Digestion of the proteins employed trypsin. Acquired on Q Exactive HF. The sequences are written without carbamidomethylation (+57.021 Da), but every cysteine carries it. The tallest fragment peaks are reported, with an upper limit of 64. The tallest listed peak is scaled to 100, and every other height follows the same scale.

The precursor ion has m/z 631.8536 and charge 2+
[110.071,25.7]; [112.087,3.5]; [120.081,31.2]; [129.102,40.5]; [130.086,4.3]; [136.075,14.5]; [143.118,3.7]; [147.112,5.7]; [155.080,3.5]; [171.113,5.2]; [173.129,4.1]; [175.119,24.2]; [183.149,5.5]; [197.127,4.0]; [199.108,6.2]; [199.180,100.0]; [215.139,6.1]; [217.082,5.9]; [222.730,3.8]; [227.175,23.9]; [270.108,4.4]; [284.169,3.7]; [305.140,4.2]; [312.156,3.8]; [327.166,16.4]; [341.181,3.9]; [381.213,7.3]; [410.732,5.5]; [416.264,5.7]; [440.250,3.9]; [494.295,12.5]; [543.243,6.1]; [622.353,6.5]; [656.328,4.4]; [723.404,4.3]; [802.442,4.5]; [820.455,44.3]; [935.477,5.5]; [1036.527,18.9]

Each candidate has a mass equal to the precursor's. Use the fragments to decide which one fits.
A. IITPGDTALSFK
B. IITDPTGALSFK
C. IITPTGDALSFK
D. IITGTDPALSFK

Result: B, IITDPTGALSFK. Matched b and y fragment ions: 6 for A, 10 for B, 6 for C and 6 for D.

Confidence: 99%
Explained peaks:
120.081,imm(F)
129.102,y1-H2O
130.086,y1-NH3
147.112,y1
171.113,int(PT-CO)
197.127,int(IT-H2O)
199.108,int(PT)
199.180,a2
215.139,int(IT)
217.082,int(TD)
227.175,b2
327.166,int(PTGA)
381.213,y3
410.732,y8++
440.250,int(PTGAL)
494.295,y4
622.353,y6
723.404,y7
802.442,y8-H2O
820.455,y8
935.477,y9
1036.527,y10